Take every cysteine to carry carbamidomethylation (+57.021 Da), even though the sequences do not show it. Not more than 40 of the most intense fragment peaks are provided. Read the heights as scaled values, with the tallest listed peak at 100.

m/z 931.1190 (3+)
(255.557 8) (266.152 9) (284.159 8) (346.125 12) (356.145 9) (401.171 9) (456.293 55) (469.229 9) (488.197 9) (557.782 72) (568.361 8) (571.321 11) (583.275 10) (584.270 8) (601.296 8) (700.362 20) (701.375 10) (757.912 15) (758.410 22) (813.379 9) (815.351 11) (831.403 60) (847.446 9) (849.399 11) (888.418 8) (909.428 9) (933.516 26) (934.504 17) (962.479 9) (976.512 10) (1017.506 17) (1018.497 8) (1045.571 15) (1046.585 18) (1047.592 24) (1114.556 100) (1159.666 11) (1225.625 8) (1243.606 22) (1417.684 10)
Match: DGVESITFLQESELEPSVMEDPALR
How sure: 90%
Modified residues: none
Formula: C120H191N29O45S
Precursor mass error: +2.9 ppm
Intensity explained: 61%
Protein match: Polyketide synthase type I (MXAN_3619, Q1D6B7)
Organism: Myxococcus xanthus
Order taken from the database: D1-E4, I6-F8, Q10-L14, S17-V18, P22-R25
Matched peaks:
266.152	int(PSV-H2O)
284.159	int(PSV)
346.125	int(ESE)
401.171	b4
456.293	y4
469.229	int(ELEP)
488.197	b5
557.782	y10++
571.321	y5
583.275	b6-H2O
700.362	y6
831.403	y7
849.399	b8
962.479	b9
1017.506	y9
1114.556	y10
1243.606	y11

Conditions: Organism(s): Myxococcus xanthus DK 1622. Recorded for this sample: strain: DK1622 background; material: cells. Proteins were digested with trypsin. Data were collected with HCD fragmentation on Orbitrap Exploris 480.